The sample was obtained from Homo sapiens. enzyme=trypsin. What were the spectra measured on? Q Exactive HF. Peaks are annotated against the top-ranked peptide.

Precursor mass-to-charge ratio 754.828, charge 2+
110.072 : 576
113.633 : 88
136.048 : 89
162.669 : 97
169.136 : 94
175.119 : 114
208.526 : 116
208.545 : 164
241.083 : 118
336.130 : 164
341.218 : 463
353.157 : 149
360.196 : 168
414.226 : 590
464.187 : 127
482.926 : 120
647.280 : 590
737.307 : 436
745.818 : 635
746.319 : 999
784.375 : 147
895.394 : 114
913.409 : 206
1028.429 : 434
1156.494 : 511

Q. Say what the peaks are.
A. y1 +R 175.119, y3 +GQ 360.196, y7 784.375, y8 +E 913.409, y9 +D 1028.429, y10 +Q 1156.494, y11 2+ +H 647.280, b3 +QSH 353.157, y8-H2O 895.394, b3-NH3 336.130, b4-NH3 464.187, precursor-H2O 2+ 745.818, precursor-NH3 2+ 746.319, imm. H 110.072

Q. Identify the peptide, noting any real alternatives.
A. QSHQDEETGHGQR, 0.99

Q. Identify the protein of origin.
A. Sarcoplasmic reticulum histidine-rich calcium-binding protein (HRC, P23327), residues 443 to 455.

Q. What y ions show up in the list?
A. y1, y3, y7, y8, y9, y10 and y11.

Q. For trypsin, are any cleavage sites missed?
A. No, none.

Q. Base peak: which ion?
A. The peak at m/z 746.319 comes from precursor-NH3 2+, that is, the whole peptide after loss of ammonia.